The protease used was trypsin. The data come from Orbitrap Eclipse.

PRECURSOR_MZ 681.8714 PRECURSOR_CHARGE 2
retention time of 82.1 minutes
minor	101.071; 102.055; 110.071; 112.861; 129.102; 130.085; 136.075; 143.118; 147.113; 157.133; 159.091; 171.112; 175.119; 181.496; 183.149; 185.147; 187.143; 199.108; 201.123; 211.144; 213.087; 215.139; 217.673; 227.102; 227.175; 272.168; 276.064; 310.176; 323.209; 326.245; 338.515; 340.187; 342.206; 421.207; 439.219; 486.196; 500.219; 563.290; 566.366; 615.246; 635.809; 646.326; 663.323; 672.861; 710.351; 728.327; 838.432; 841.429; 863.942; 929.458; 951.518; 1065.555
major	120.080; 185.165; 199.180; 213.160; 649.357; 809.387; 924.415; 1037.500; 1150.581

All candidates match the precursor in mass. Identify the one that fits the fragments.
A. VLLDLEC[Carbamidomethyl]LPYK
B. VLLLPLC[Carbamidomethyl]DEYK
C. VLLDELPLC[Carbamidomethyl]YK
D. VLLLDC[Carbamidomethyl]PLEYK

Answer: D

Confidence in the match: 99%
Ions assigned: y1 (147.113), y2 (310.176), y3 (439.219), y5 (649.357), y6 (809.387), y7 (924.415), y8 (1037.500), y9 (1150.581), b2 (213.160), b3 (326.245), y1-H2O (129.102), y1-NH3 (130.085), y3-H2O (421.207), a2 (185.165), parent-H2O^2+ (672.861), internal PL-CO (183.149), internal LL-CO (199.180), internal PL (211.144), internal LL (227.175), internal DC[Carbamidomethyl] (276.064), internal PLE (340.187), internal C[Carbamidomethyl]PLE (500.219), immonium E (102.055), immonium Y (136.075)